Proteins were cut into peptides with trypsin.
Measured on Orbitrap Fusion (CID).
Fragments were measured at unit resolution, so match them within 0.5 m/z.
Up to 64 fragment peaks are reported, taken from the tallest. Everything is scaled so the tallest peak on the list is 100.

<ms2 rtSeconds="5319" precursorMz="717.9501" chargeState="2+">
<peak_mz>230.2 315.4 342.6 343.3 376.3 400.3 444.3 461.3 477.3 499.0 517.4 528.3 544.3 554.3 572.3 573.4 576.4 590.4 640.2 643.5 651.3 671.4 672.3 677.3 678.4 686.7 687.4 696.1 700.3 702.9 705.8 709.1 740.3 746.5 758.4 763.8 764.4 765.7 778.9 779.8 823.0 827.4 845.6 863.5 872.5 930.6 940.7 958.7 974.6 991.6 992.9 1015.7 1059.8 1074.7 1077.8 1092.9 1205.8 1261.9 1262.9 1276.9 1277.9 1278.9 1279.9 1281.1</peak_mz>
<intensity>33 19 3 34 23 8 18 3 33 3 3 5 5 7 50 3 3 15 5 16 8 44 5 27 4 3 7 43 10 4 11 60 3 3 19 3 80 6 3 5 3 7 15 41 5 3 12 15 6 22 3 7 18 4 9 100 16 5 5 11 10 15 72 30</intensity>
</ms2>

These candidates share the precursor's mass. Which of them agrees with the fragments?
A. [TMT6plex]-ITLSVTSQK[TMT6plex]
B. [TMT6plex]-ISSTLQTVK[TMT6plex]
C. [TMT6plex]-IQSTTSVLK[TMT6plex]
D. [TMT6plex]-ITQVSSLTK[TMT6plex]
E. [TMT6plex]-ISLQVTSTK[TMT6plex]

[TMT6plex]-ITQVSSLTK[TMT6plex], labeled D.

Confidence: confident, 99%
Peak identities: y1 +K[TMT6plex] at 376.3, y2 +T at 477.3, y3 +L at 590.4, y4 +S at 677.3, y5 +S at 764.4, y6 +V at 863.5, y7 +Q at 991.6, y8 +T at 1092.9, b1 +[TMT6plex]-I at 343.3, b2 +T at 444.3, b3 +Q at 572.3, b4 +V at 671.4, b5 +S at 758.4, b7 +SL at 958.7, b8 +T at 1059.8, y5-H2O at 746.5, y7-NH3 at 974.6, y8-H2O at 1074.7, b3-H2O at 554.3, a1 at 315.4, a3 at 544.3, a7 at 930.6, b6 or y6-H2O at 845.6, parent-H2O++ at 709.1, b4 M+1 at 672.3, y4 M+1 at 678.4